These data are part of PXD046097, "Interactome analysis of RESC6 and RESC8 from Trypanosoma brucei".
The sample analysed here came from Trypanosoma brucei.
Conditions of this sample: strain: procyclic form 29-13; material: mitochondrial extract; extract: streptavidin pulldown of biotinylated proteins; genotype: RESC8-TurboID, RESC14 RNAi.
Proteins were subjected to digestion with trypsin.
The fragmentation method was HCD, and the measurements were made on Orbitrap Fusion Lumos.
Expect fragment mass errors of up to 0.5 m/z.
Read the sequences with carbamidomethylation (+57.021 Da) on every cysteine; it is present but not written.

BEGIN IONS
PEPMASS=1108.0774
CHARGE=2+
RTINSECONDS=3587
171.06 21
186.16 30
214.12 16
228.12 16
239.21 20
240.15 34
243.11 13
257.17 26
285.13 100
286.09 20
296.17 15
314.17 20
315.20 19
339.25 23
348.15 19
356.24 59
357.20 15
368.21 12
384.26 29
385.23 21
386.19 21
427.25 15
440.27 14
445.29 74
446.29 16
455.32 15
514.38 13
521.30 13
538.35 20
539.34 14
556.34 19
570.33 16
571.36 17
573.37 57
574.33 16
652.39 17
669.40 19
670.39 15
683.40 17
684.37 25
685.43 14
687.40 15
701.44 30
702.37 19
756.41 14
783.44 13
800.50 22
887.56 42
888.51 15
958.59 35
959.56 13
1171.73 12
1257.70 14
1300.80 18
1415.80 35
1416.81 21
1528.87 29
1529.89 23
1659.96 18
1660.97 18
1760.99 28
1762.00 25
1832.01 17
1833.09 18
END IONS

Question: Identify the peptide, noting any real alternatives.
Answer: VANVATMLDENVASVQKPSEI
Probability correct: 0.99

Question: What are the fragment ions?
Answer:
| m/z | ion |
|---|---|
| 285.13 | b3 |
| 445.29 | y4 |
| 356.24 | a4 |
| 573.37 | y5 |
| 887.56 | y8 |
| 1415.80 | y13 |
| 958.59 | y9 |
| 701.44 | y6 |
| 384.26 | b4 |
| 1528.87 | y14 |
| 1760.99 | y16 |
| 257.17 | a3 |
| 1762.00 | y16 isotope |
| 684.37 | y6-NH3 |
| 1529.89 | y14 isotope |
| 800.50 | b8 or y7 |
| 1416.81 | y13 isotope |
| 171.06 | b2 |
| 538.35 | b6-H2O |
| 556.34 | b6 |
| 669.40 | b7-H2O |
| 348.15 | y3 |
| 1833.09 | y17 isotope |
| 1660.97 | y15 isotope |
| 1659.96 | y15 |
| 1300.80 | y12 |
| 1832.01 | y17 |
| 683.40 | y6-H2O |
| 574.33 | y5 isotope |
| 446.29 | y4 isotope |
| 427.25 | y4-H2O or a5 |
| 888.51 | y8 isotope |
| 455.32 | b5 |
| 687.40 | b7 |
| 685.43 | y6-NH3 isotope |
| 1257.70 | b12 |
| 959.56 | y9 isotope |
| 243.11 | y2-H2O |
| 783.44 | b8-NH3 or y7-NH3 |
| 1171.73 | y11 |